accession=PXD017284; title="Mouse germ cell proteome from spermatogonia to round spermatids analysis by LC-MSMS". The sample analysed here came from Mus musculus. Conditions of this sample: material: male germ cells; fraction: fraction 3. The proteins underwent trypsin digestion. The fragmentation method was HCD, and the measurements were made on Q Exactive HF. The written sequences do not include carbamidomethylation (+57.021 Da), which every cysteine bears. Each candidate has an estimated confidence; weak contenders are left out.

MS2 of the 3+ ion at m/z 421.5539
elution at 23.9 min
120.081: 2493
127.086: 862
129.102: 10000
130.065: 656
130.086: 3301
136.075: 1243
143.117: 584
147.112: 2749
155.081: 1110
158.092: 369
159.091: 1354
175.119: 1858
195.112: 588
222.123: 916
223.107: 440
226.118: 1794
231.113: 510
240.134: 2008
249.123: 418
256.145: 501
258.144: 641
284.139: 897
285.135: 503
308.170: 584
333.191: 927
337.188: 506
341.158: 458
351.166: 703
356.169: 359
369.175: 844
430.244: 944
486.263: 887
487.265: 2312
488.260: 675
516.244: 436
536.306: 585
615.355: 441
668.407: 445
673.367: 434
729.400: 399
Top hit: EKEFNKGPWK [99%]
Elemental formula: C59H87N15O16; Monoisotopic mass: 1261.6455 Da; Cleavages seen: 7 of 9; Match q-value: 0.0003; From protein: DNA damage-binding protein 1 (Ddb1, Q3U1J4); Species: Mus musculus; Neutral mass: 1261.640 Da; Order taken from the database: E1-K2, E3-F4
Fragment matches:
  147.112 y1
  333.191 y2
  430.244 y3
  487.265 y4
  615.355 y5
  729.400 y6
  258.144 b2
  129.102 y1-H2O
  130.086 y1-NH3
  240.134 b2-H2O
  369.175 b3-H2O
  516.244 b4-H2O
  341.158 int GPW
  120.081 imm F
  159.091 imm W